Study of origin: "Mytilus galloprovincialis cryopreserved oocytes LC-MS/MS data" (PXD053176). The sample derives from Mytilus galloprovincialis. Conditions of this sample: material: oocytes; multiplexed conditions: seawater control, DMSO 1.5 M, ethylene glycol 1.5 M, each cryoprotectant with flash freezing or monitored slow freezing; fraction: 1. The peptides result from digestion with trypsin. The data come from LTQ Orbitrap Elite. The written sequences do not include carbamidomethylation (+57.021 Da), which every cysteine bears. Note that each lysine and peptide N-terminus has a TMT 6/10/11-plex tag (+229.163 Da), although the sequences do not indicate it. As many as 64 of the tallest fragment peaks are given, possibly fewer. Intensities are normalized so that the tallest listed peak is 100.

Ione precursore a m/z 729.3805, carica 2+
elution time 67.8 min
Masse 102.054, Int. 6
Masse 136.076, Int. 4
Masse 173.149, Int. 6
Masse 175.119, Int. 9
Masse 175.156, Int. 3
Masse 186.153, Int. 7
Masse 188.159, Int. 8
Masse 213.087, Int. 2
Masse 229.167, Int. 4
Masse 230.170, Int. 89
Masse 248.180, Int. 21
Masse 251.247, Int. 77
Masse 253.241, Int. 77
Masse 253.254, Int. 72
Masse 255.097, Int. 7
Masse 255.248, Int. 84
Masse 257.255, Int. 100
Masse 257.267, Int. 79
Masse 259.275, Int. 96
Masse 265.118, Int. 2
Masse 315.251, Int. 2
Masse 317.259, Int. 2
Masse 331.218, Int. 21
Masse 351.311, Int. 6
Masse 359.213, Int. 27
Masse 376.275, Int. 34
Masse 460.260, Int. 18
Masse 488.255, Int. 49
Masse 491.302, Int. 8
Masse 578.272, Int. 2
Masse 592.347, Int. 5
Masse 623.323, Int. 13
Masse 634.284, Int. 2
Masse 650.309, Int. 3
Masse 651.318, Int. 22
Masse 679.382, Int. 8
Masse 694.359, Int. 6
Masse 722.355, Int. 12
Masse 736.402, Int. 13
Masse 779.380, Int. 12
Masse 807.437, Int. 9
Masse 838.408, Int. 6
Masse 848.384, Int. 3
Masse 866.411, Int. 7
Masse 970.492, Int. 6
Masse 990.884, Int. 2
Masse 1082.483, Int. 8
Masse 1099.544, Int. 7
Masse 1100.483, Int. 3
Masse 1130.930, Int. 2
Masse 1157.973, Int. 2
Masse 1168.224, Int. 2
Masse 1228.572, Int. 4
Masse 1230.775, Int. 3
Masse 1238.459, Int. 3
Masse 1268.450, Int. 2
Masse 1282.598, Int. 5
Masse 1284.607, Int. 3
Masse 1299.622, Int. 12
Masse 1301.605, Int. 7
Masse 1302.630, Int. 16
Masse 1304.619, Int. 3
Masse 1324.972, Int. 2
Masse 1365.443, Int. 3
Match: EEYAGSTDK - 0.99
Molecular formula: C57[13C]8H102N12[15N]2O23 | Theoretical neutral mass: 1456.7451 Da | Precursor error: +0.9 ppm | Matched intensity: 34% | Cleavages seen: 8 of 8 | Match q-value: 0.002 | Source protein: Vitellogenin (MGAL_10B083961, A0A8B6F3S5) | Protein's organism: Mytilus galloprovincialis | Cleavage: one end was not made by the enzyme | Residues the ladder does not order: none
Peak identities: 102.054 -> imm. E | 136.076 -> imm. Y | 230.170 -> intact tag | 331.218 -> a(1) | 359.213 -> b(1) | 376.275 -> y(1) | 460.260 -> a(2) | 488.255 -> b(2) | 491.302 -> y(2) | 592.347 -> y(3) | 623.323 -> a(3) | 651.318 -> b(3) | 679.382 -> y(4) | 694.359 -> a(4) | 722.355 -> b(4) | 736.402 -> y(5) | 779.380 -> b(5) | 807.437 -> y(6) | 838.408 -> a(6) | 866.411 -> b(6) | 1082.483 -> b(8) | 1099.544 -> y(8)